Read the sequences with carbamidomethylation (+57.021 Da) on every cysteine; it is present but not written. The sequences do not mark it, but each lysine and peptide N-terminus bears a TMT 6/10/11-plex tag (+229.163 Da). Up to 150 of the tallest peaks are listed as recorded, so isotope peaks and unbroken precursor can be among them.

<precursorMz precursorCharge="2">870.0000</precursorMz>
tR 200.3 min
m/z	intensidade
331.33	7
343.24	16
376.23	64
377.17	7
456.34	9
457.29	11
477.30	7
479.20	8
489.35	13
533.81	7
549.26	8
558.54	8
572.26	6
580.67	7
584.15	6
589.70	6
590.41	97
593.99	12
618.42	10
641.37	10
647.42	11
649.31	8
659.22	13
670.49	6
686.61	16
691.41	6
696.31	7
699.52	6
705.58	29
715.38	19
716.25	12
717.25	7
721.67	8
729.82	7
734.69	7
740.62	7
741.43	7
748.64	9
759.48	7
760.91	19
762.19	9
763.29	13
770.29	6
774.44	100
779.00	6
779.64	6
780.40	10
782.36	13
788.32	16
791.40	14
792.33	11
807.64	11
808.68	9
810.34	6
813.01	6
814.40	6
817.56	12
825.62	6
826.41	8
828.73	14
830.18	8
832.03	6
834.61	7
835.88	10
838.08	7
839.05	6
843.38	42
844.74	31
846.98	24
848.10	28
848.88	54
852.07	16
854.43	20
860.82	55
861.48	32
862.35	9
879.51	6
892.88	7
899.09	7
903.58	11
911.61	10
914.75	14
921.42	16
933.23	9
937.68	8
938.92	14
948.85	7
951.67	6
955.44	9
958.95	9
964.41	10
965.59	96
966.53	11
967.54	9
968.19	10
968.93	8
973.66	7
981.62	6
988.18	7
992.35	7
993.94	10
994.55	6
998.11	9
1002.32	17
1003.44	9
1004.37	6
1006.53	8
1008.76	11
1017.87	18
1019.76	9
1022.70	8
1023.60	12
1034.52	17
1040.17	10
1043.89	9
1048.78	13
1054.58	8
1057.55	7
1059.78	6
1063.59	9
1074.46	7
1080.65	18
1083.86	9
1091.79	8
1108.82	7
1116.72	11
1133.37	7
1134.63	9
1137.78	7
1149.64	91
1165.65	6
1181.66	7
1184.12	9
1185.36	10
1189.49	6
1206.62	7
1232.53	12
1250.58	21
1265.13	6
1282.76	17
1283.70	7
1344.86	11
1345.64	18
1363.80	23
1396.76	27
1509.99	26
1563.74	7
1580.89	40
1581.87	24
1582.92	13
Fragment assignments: y1 +K at 376.23, y2 +I at 489.35, y3 +T at 590.41, y4 +D at 705.58, y6 +FL at 965.59, y7 +D at 1080.65, y8 +T at 1181.66, y9 +T at 1282.76, y10 +N at 1396.76, b1 +L at 343.24, b2 +N at 457.29, b5 +TTD at 774.44, b6 +F at 921.42, b7 +L at 1034.52, b8 +D at 1149.64, b9 +T at 1250.58, b10 +I at 1363.80, y7-NH3 at 1063.59, b4-H2O at 641.37, b6-H2O at 903.58, b10-H2O at 1345.64, prec-H2O++ at 860.82, y1 iso1 at 377.17, y6 iso1 at 966.53, y9 iso1 at 1283.70
Matches:
1. LNTTDFLDTIK (0.99)
Molecular formula: C73[13C]8H133N15[15N]2O24; Intensity explained: 37%; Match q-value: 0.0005; Peptide ends: one end was not made by the enzyme

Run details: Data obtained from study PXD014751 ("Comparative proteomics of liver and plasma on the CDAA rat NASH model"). Organism(s): Rattus norvegicus. Recorded for this sample: strain: Han Wistar (RjHan:WI); time: 12 weeks on diet; diet: CDAA and CSAA animals mixed in one TMT plex. Digestion enzyme: trypsin. Mass spectrometer: Orbitrap Fusion Lumos. Fragmentation method: CID. The fragment scans are low resolution (about ±0.5 m/z).